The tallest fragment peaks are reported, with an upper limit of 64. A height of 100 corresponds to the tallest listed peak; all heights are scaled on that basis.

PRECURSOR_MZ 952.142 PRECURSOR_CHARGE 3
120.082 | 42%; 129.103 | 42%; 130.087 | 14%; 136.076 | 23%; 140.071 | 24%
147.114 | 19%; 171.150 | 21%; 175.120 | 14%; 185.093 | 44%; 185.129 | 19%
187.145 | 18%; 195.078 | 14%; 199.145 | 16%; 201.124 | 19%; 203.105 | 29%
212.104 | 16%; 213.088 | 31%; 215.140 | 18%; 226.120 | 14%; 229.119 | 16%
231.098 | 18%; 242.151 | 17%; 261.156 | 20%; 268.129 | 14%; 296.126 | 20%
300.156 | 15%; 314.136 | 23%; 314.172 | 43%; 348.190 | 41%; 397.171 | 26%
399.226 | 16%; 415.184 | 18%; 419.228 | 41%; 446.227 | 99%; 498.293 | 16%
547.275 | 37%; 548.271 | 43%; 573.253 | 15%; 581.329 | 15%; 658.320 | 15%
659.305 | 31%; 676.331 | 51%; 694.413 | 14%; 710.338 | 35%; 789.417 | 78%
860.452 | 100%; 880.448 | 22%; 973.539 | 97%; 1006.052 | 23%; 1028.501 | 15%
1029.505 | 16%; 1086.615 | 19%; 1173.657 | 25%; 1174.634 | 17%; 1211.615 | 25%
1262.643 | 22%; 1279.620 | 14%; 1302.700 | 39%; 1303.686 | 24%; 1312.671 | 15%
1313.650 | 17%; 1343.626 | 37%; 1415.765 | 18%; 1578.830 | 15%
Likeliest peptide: ETTTGTC(+57.02)FLQHYIESILALQEASNK (confidence 99%)
Molecular formula: C124H196N32O43S | Calculated mass: 2853.3855 Da | Residues whose order the peaks leave open: E1-T2, G5-I13
Annotation:
120.082	imm F
129.103	y1-H2O
130.087	y1-NH3
136.076	imm Y
147.114	y1
185.129	internal LA
201.124	internal SI
203.105	a2
213.088	b2-H2O
231.098	b2
242.151	internal LQ
261.156	y2
314.136	b3-H2O
348.190	y3
415.184	b4-H2O
419.228	y4
548.271	y5
573.253	b6-H2O
658.320	y6-H2O
659.305	y6-NH3
676.331	y6
789.417	y7
860.452	y8
973.539	y9
1086.615	y10
1173.657	y11
1211.615	y21^2+
1302.700	y12
1312.671	y23^2+

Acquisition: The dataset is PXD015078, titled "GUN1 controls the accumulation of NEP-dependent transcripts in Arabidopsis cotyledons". Species sampled: Arabidopsis thaliana. Proteolytic enzyme: trypsin. MS used: Q Exactive.